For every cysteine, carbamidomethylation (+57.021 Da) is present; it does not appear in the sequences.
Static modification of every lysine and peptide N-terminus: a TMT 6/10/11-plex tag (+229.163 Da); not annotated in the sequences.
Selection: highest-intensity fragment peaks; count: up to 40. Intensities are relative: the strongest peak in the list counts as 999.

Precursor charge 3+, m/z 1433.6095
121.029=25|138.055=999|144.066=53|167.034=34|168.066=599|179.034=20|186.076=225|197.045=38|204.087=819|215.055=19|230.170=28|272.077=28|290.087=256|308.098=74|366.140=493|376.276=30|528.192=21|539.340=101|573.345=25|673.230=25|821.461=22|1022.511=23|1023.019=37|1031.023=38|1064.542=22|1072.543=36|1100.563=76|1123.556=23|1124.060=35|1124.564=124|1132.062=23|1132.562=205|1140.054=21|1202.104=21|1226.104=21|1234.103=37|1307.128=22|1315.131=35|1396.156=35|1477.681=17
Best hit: LTEFTHN[Glycan:HexNAc4Hex7NeuGc1]STMDYK
How sure: 0.90
Other possibilities: none found
Elemental formula: C170[13C]8H282N24[15N]2O92S
Calculated mass: 4297.8117 Da
Precursor error: -1.2 ppm
Matched intensity: 83%
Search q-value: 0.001
From protein: Complement factor H (Cfh, P06909)
Measured neutral mass: 4297.807 Da
Peaks accounted for: {"HexNAc fragment": 138.055, "HexNAc fragment": 144.066, "HexNAc-2H2O": 168.066, "HexNAc-H2O": 186.076, "HexNAc": 204.087, "whole tag": 230.170, "NeuGc-H2O": 290.087, "NeuGc": 308.098, "HexHexNAc": 366.140, "y1+": 376.276, "Hex2HexNAc": 528.192, "y2+": 539.340, "b3+": 573.345, "b5+": 821.461, "Y0++": 1023.019, "Y1++": 1124.564, "Y2++": 1226.104, "Y3++": 1307.128}

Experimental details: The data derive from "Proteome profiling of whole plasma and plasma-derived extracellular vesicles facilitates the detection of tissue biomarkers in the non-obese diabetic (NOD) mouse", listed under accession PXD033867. The sample was obtained from Mus musculus. Protein digestion was performed with trypsin. Which instrument and fragmentation? Q Exactive HF and HCD.